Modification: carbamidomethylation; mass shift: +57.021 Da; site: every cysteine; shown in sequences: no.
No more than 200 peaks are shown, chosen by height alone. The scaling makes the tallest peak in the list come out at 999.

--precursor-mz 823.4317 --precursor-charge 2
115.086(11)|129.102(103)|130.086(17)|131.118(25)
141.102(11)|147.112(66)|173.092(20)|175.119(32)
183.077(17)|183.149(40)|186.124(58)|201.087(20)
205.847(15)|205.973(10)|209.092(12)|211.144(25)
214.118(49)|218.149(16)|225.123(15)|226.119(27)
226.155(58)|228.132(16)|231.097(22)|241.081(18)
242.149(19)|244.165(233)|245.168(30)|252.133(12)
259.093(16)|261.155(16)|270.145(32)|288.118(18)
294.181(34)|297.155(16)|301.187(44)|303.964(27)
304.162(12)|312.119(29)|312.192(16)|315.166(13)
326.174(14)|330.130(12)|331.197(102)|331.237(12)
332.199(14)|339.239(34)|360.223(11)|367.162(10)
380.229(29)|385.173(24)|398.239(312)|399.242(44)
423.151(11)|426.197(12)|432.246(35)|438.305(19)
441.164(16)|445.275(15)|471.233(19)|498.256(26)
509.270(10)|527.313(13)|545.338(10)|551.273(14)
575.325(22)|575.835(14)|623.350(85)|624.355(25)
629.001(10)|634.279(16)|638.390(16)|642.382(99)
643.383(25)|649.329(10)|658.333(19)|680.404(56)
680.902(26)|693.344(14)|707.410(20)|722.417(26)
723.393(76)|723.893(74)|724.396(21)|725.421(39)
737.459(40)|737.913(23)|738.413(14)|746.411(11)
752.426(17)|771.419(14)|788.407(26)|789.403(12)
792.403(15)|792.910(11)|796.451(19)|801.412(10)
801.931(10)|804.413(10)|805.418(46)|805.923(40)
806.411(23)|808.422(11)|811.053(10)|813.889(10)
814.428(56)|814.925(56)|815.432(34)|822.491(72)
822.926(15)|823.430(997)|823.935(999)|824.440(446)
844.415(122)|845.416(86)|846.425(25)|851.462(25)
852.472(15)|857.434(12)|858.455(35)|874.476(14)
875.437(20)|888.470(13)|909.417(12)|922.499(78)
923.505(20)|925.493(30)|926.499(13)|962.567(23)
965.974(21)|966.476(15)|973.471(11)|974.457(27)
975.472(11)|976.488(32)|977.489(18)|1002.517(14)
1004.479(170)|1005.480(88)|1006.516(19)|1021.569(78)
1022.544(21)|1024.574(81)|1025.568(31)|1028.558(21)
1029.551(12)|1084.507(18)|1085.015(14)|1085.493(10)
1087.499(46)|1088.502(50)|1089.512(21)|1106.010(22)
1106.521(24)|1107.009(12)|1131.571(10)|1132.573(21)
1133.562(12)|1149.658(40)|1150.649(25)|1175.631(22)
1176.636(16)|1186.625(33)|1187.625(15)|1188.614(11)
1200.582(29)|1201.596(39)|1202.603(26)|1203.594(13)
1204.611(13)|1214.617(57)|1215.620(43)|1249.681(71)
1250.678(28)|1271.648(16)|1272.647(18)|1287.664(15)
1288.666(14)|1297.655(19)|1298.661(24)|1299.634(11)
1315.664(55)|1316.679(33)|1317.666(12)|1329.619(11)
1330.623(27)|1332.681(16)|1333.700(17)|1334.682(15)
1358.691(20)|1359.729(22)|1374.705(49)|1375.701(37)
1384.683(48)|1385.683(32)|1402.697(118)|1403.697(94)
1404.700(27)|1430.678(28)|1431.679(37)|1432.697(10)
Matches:
* AENRFGISEPLTSPK (secure, 99%)
Formula: C72H116N20O24
Theoretical neutral mass: 1644.8471 Da
Organism: Mus musculus
Precursor neutral mass: 1644.849 Da
Order not shown by the fragments: A1-E2, N3-R4, G6-I7
Peak assignments:
- y1-18, 129.102
- y1-17, 130.086
- y1, 147.112
- a2, 173.092
- b2-18, 183.077
- b2, 201.087
- y2-18, 226.155
- y2, 244.165
- y2+i, 245.168
- internal PLT-18, 294.181
- internal PLT, 312.192
- y3, 331.197
- y3+i, 332.199
- y4, 432.246
- b4, 471.233
- b10(2+), 551.273
- y6, 642.382
- y6+i, 643.383
- b12-18(2+), 649.329
- b12(2+), 658.333
- b13-17(2+), 693.344
- y13(2+), 723.393
- y13(2+)+i, 723.893
- y13(2+)+2i, 724.396
- y7, 771.419
- b7, 788.407
- b7+i, 789.403
- parent-18(2+), 814.428
- parent-18(2+)+i, 814.925
- parent-18(2+)+2i, 815.432
- parent(2+), 823.430
- parent(2+)+i, 823.935
- parent(2+)+2i, 824.440
- b8-18, 857.434
- y8, 858.455
- b8, 875.437
- a9, 976.488
- a9+i, 977.489
- b9, 1004.479
- b9+i, 1005.480
- y10, 1028.558
- b10-17, 1084.507
- y11, 1175.631
- y11+i, 1176.636
- a11, 1186.625
- a11+i, 1187.625
- b11, 1214.617
- b11+i, 1215.620
- a12, 1287.664
- a12+i, 1288.666
- b12-18, 1297.655
- b12-18+i, 1298.661
- b12, 1315.664
- a13, 1374.705
- a13+i, 1375.701
- b13-18, 1384.683
- b13-18+i, 1385.683
- b13, 1402.697
- b13+i, 1403.697
- b13+2i, 1404.700
Apparently also in the isolation window: TADPIKVAEVPQPPGK/2 at m/z 823.96, with b3 288.118, y3 301.187, b4 385.173, y4 398.239, b5 498.256, y6 623.350, y7 722.417, b7 725.421, b8 796.451, y8 851.462, y9 922.499, b9 925.493, y10 1021.569, b10 1024.574, y11 1149.658, b12 1249.681

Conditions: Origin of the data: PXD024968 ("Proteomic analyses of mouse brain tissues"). This sample is of Mus musculus origin. The digestion used trypsin. Fragmentation was carried out by HCD, with Q Exactive HF as the instrument.